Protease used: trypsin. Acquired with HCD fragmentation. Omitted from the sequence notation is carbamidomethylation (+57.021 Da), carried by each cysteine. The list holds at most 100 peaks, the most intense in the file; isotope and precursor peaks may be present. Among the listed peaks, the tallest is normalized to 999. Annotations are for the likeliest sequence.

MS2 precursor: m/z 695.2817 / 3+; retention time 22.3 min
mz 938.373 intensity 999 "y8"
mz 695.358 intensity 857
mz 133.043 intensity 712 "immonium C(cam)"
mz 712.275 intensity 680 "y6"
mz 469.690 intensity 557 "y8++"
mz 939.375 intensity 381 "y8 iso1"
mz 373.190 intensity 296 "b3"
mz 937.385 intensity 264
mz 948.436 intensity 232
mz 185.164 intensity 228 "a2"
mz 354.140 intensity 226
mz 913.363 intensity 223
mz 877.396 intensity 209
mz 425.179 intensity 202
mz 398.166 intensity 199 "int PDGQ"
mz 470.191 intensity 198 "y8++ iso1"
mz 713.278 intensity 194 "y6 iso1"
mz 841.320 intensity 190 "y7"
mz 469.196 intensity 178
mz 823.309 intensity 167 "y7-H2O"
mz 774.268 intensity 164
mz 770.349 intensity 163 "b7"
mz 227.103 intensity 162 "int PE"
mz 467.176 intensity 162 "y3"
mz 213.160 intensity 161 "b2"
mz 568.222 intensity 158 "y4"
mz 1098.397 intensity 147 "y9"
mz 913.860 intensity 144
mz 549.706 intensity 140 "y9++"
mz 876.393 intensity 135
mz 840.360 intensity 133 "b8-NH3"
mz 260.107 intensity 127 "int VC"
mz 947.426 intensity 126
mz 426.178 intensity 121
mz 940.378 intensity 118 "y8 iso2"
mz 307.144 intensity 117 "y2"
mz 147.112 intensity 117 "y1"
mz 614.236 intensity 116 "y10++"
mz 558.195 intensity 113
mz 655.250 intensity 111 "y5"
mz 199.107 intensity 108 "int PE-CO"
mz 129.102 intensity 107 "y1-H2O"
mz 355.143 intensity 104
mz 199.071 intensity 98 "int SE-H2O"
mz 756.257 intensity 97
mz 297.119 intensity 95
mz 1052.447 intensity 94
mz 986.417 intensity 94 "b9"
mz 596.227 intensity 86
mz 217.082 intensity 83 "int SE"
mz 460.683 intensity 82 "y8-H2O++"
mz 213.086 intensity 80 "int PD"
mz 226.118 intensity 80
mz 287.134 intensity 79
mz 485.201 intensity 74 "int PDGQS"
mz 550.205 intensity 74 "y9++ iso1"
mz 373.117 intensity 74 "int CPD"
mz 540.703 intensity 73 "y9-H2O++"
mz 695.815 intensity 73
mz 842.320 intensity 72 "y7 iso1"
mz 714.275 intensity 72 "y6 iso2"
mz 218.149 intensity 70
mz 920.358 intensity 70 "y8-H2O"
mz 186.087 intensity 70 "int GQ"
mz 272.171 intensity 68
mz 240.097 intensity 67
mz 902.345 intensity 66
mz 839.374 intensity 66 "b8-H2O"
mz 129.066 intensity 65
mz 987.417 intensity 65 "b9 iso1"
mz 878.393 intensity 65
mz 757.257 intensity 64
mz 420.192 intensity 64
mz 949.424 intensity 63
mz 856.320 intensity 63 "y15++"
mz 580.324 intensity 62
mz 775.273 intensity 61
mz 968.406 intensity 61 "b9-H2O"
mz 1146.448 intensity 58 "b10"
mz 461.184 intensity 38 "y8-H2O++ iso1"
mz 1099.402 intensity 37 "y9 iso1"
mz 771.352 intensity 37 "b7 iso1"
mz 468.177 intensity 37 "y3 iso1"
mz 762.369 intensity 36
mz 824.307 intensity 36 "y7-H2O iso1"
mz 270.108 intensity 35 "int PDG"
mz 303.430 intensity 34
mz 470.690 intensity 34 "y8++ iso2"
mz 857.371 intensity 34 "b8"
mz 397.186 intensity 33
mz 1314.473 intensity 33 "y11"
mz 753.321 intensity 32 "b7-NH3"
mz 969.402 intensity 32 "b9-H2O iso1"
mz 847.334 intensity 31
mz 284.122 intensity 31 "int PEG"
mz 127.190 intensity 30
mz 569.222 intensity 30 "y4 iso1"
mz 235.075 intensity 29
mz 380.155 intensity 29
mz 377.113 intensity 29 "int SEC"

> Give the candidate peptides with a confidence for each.
IVCPDGQSECPEGSTCCK (confidence 0.99)